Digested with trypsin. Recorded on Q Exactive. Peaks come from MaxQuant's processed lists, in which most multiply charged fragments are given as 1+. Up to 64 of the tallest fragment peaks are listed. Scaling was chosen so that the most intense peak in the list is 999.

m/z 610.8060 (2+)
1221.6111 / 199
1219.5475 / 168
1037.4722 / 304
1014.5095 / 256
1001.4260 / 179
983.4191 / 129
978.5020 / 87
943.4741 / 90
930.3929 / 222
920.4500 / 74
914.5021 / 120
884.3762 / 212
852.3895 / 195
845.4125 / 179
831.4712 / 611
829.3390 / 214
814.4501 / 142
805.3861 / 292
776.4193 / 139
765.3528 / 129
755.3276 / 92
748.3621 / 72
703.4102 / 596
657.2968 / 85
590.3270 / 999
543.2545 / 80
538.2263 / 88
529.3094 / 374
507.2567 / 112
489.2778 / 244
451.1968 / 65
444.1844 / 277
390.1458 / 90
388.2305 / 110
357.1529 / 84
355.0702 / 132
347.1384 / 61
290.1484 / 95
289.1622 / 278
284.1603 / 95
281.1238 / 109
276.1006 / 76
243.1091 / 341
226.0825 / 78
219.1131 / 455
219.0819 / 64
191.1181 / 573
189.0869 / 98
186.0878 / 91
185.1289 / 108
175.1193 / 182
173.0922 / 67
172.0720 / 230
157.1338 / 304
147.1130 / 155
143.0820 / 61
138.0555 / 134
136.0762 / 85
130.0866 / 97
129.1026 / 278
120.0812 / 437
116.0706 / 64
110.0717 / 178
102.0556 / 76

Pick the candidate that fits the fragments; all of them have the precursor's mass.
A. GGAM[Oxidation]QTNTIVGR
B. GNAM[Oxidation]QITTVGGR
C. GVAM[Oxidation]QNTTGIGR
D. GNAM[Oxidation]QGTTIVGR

Pick B, GNAM[Oxidation]QITTVGGR. Looking at matched b and y ions, we get 2 for A, 11 for B, 1 for C and 7 for D.

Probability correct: 0.99
Labelled peaks:
y1: 175.1193
y3: 289.1622
y4: 388.2305
y5: 489.2778
y6: 590.3270
y7: 703.4102
y8: 831.4712
y9: 978.5020
b2: 172.0720
b3: 243.1091
b4: 390.1458
y8-17: 814.4501
y9-64: 914.5021
b3-17: 226.0825
internal AM[Oxidation]Q: 347.1384